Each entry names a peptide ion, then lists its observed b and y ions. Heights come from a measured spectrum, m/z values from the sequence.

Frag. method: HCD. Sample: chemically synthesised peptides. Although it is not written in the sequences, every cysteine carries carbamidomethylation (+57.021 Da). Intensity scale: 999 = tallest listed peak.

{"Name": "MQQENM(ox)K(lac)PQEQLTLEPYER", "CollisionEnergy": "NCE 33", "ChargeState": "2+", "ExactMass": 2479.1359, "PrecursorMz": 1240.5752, "peaks": {"175.12": [122, "y1"],"260.11": [105, "b2"],"564.28": [821, "y4"],"693.32": [224, "y5"],"806.40": [172, "y6"],"907.45": [275, "y7"],"1020.54": [143, "y8"],"1148.59": [162, "y9"],"1502.75": [999, "y12"],"1702.86": [130, "y13"]}}

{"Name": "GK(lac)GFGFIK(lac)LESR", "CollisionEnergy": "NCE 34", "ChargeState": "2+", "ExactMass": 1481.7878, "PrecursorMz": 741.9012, "peaks": {"175.12": [162, "y1"],"258.14": [301, "b2"],"262.15": [225, "y2"],"315.17": [374, "b3"],"391.19": [121, "y3"],"504.28": [160, "y4"],"704.39": [343, "y5"],"817.48": [290, "y6"],"964.55": [176, "y7"],"1021.57": [693, "y8"],"1168.64": [212, "y9"],"1225.66": [999, "y10"]}}

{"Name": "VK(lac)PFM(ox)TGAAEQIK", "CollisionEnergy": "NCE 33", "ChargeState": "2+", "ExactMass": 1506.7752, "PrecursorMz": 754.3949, "peaks": {"147.11": [96, "y1"],"260.20": [78, "y2"],"300.19": [565, "b2"],"388.26": [74, "y3"],"397.24": [13, "b3"],"482.74": [17, "y9^2"],"517.30": [88, "y4"],"556.28": [67, "y10^2"],"588.34": [160, "y5"],"604.80": [513, "y11^2"],"659.37": [78, "y6"],"704.86": [99, "y12^2"],"716.39": [295, "y7"],"817.44": [432, "y8"],"920.45": [16, "b8"],"964.48": [305, "y9"],"1111.55": [124, "y10"],"1208.60": [999, "y11"]}}

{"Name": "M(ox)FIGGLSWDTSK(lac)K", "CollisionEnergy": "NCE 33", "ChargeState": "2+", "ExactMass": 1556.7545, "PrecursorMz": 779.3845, "peaks": {"147.11": [104, "y1"],"295.11": [542, "b2"],"347.23": [158, "y2"],"408.20": [558, "b3"],"434.26": [185, "y3"],"535.31": [243, "y4"],"650.34": [206, "y5"],"836.41": [191, "y6"],"923.45": [333, "y7"],"1036.53": [82, "y8"],"1093.55": [186, "y9"],"1150.57": [999, "y10"],"1263.66": [348, "y11"]}}

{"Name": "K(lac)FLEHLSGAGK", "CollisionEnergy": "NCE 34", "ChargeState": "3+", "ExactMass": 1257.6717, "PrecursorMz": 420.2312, "peaks": {"147.11": [406, "y1"],"204.13": [676, "y2"],"275.17": [219, "y3"],"332.19": [264, "y4"],"335.19": [475, "y7^2"],"348.19": [331, "b2"],"364.19": [164, "b5^2"],"399.71": [91, "y8^2"],"419.22": [999, "y5"],"456.25": [90, "y9^2"],"461.28": [291, "b3"],"464.25": [36, "b7^2"],"492.76": [63, "b8^2"],"529.79": [92, "y10^2"],"532.31": [553, "y6"],"590.32": [187, "b4"],"669.37": [309, "y7"],"727.38": [203, "b5"],"798.41": [215, "y8"],"911.49": [55, "y9"],"984.51": [48, "b8"]}}

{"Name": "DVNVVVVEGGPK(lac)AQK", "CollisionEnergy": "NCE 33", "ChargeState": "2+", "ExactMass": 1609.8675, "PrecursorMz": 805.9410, "peaks": {"147.11": [122, "y1"],"215.10": [285, "b2"],"275.17": [59, "y2"],"329.15": [999, "b3"],"346.21": [117, "y3"],"428.21": [748, "b4"],"527.28": [254, "b5"],"546.32": [22, "y4"],"626.35": [151, "b6"],"643.38": [239, "y5"],"700.40": [191, "y6"],"725.42": [32, "b7"],"757.42": [449, "y7"],"886.46": [357, "y8"],"985.53": [593, "y9"],"1084.60": [708, "y10"],"1183.67": [464, "y11"],"1282.74": [46, "y12"],"1396.78": [23, "y13"]}}

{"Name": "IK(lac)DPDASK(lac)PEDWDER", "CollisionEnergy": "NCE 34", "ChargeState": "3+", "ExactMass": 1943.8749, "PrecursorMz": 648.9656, "peaks": {"175.12": [387, "y1"],"304.16": [999, "y2"],"314.21": [478, "b2"],"419.19": [119, "y3"],"429.23": [441, "b3"],"500.25": [58, "b8^2"],"548.78": [75, "b9^2"],"617.27": [403, "y9^2"],"652.79": [59, "y10^2"],"712.35": [260, "b6"],"758.83": [118, "y12^2"],"799.38": [50, "b7"],"816.34": [86, "y13^2"],"916.40": [42, "y14^2"],"946.39": [91, "y7"],"1096.55": [44, "b9"]}}

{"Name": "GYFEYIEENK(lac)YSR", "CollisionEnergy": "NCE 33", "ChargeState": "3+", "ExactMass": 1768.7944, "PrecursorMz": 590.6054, "peaks": {"175.12": [459, "y1"],"221.09": [268, "b2"],"262.15": [584, "y2"],"313.17": [58, "y4^2"],"368.16": [167, "b3"],"425.21": [999, "y3"],"497.20": [157, "b4"],"625.33": [384, "y4"],"660.27": [102, "b5"],"739.37": [603, "y5"],"773.35": [38, "b6"],"868.42": [511, "y6"],"997.46": [781, "y7"],"1110.54": [267, "y8"],"1273.61": [165, "y9"]}}

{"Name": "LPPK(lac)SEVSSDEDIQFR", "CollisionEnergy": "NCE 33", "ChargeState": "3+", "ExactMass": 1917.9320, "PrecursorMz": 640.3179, "peaks": {"175.12": [791, "y1"],"211.14": [225, "b2"],"298.18": [127, "b5^2"],"322.19": [483, "y2"],"450.25": [755, "y3"],"508.31": [198, "b4"],"563.33": [863, "y4"],"595.34": [157, "b5"],"678.36": [999, "y5"],"724.39": [717, "b6"],"807.40": [576, "y6"],"823.46": [614, "b7"],"910.49": [70, "b8"],"922.43": [593, "y7"],"997.52": [89, "b9"],"1009.46": [447, "y8"],"1096.49": [424, "y9"],"1112.55": [84, "b10"],"1356.62": [112, "b12"]}}

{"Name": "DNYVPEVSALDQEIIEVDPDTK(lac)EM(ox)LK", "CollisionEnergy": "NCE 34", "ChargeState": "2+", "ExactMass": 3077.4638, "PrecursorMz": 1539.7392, "peaks": {"230.08": [999, "b2"],"393.14": [677, "b3"],"407.23": [150, "y3"],"492.21": [140, "b4"],"536.27": [102, "y4"],"736.39": [116, "y5"],"837.44": [174, "y6"],"1049.52": [651, "y8"],"1164.55": [300, "y9"],"1263.61": [123, "y10"],"1392.66": [145, "y11"],"1505.74": [92, "y12"]}}

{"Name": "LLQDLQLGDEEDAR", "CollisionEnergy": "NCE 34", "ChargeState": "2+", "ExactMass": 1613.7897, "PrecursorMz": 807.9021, "peaks": {"175.12": [201, "y1"],"227.18": [218, "b2"],"246.16": [621, "y2"],"355.23": [111, "b3"],"361.18": [74, "y3"],"470.26": [282, "b4"],"490.23": [96, "y4"],"573.28": [16, "y10^2"],"583.34": [92, "b5"],"619.27": [379, "y5"],"711.40": [44, "b6"],"734.30": [119, "y6"],"791.32": [999, "y7"],"824.49": [14, "b7"],"904.40": [843, "y8"],"1032.46": [510, "y9"],"1145.54": [387, "y10"],"1260.57": [566, "y11"],"1388.63": [154, "y12"],"1501.71": [18, "y13"]}}

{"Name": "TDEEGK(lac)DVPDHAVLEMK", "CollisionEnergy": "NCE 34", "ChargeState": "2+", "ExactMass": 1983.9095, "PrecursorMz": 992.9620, "peaks": {"147.11": [249, "y1"],"217.08": [393, "b2"],"278.15": [415, "y2"],"346.12": [265, "b3"],"407.20": [88, "y3"],"475.17": [109, "b4"],"520.28": [142, "y4"],"619.35": [138, "y5"],"690.39": [162, "y6"],"732.30": [52, "b6"],"827.44": [267, "y7"],"847.33": [116, "b7"],"942.47": [101, "y8"],"1039.52": [999, "y9"],"1138.59": [216, "y10"],"1253.62": [311, "y11"],"1295.54": [59, "b11"],"1366.58": [73, "b12"],"1465.64": [77, "b13"],"1510.76": [132, "y13"]}}

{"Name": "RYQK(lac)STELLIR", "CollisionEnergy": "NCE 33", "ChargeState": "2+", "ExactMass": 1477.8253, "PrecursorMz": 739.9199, "peaks": {"175.12": [999, "y1"],"288.20": [118, "y2"],"368.19": [56, "b5^2"],"514.37": [439, "y4"],"539.78": [80, "b8^2"],"648.35": [84, "b4"],"831.49": [98, "y7"],"836.43": [71, "b6"],"965.47": [920, "b7"],"1031.61": [135, "y8"],"1078.55": [498, "b8"],"1159.67": [147, "y9"],"1191.64": [590, "b9"],"1304.72": [412, "b10"],"1322.73": [285, "y10"]}}

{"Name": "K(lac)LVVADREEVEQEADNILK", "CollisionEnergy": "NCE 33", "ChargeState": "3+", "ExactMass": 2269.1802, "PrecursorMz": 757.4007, "peaks": {"147.11": [251, "y1"],"260.20": [346, "y2"],"314.21": [632, "b2"],"373.28": [50, "y3"],"413.28": [616, "b3"],"487.32": [187, "y4"],"512.34": [40, "b4"],"556.80": [62, "b9^2"],"602.35": [75, "y5"],"673.39": [134, "y6"],"786.90": [136, "y13^2"],"799.41": [182, "b13^2"],"802.43": [111, "y7"],"844.41": [93, "y14^2"],"879.93": [313, "y15^2"],"929.46": [541, "y16^2"],"979.00": [999, "y17^2"],"1035.54": [246, "y18^2"],"1059.53": [86, "y9"],"1112.59": [124, "b9"],"1158.60": [163, "y10"],"1211.66": [67, "b10"],"1287.64": [38, "y11"],"1340.71": [80, "b11"]}}